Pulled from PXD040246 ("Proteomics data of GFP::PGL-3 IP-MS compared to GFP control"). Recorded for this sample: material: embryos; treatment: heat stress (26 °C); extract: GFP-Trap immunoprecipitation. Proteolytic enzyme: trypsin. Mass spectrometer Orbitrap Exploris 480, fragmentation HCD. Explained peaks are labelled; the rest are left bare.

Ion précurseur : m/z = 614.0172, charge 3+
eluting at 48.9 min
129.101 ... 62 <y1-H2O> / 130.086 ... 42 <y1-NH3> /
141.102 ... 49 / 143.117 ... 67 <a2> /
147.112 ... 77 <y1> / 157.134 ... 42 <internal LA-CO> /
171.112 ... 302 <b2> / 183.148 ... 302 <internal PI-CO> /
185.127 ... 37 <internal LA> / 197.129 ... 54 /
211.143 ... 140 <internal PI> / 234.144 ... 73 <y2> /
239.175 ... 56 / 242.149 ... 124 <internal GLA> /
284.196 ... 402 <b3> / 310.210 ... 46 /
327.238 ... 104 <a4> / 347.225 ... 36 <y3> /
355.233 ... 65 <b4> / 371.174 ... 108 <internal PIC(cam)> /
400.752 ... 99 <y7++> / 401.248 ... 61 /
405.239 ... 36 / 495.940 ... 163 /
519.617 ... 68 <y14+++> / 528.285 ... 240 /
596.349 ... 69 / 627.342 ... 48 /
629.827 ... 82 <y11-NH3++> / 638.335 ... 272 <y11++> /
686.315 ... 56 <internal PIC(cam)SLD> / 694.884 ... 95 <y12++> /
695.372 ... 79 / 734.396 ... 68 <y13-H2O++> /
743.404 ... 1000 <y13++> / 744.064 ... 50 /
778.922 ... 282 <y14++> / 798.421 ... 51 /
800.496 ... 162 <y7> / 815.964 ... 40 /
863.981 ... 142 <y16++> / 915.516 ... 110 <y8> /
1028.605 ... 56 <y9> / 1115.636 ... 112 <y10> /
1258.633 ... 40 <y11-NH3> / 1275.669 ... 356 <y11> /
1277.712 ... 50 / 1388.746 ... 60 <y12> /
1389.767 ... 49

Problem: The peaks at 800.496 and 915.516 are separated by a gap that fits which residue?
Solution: The gap comes to 115.020. The residue that fits is aspartate (D), residue mass 115.027.

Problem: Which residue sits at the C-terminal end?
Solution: Lysine [K].

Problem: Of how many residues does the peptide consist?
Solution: Length: 17 residues.

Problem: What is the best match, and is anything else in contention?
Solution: IGLAPIC(cam)SLDSRPLLSK, 0.99